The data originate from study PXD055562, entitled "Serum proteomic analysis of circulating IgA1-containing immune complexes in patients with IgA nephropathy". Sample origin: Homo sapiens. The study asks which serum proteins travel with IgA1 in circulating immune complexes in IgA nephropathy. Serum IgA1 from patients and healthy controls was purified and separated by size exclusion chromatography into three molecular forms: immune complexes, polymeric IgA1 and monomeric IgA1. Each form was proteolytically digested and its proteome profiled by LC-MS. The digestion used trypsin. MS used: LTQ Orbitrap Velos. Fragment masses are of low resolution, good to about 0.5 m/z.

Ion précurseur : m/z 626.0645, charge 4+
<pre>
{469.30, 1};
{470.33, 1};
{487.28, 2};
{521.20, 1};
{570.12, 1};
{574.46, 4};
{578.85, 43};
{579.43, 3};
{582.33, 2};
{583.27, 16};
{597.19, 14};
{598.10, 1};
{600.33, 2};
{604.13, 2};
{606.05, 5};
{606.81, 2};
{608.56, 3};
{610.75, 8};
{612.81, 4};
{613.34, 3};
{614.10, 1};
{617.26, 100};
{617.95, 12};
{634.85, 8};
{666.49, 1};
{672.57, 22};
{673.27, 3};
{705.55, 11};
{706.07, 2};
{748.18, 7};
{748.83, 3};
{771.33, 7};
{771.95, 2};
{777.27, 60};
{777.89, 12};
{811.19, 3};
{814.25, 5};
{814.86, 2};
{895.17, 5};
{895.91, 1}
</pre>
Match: ATSQVLLPSKDVM[Oxidation]QGTDEHVVCK, 75% or ATSQVLLP[Oxidation]SKDVMQGTDEHVVCK, 10%
Neutral mass: 2500.229 Da
Assigned peaks (top candidate):
<pre>
{469.30, 1} (n/a);
{470.33, 1} (n/a);
{487.28, 2} (b5);
{521.20, 1} (n/a);
{570.12, 1} (n/a);
{574.46, 4} (n/a);
{578.85, 43} (n/a);
{579.43, 3} (n/a);
{582.33, 2} (n/a);
{583.27, 16} (b6-NH3);
{597.19, 14} (y16^3);
{598.10, 1} (n/a);
{600.33, 2} (n/a);
{604.13, 2} (n/a);
{606.05, 5} (n/a);
{606.81, 2} (n/a);
{608.56, 3} (n/a);
{610.75, 8} (n/a);
{612.81, 4} (n/a);
{613.34, 3} (n/a);
{614.10, 1} (n/a);
{617.26, 100} (n/a);
{617.95, 12} (n/a);
{634.85, 8} (n/a);
{666.49, 1} (n/a);
{672.57, 22} (y18^3 or y12-H2O^2);
{673.27, 3} (n/a);
{705.55, 11} (y19^3);
{706.07, 2} (n/a);
{748.18, 7} (n/a);
{748.83, 3} (n/a);
{771.33, 7} (n/a);
{771.95, 2} (n/a);
{777.27, 60} (y21^3);
{777.89, 12} (b15-NH3^2 or b15-H2O^2);
{811.19, 3} (n/a);
{814.25, 5} (n/a);
{814.86, 2} (n/a);
{895.17, 5} (n/a);
{895.91, 1} (n/a)
</pre>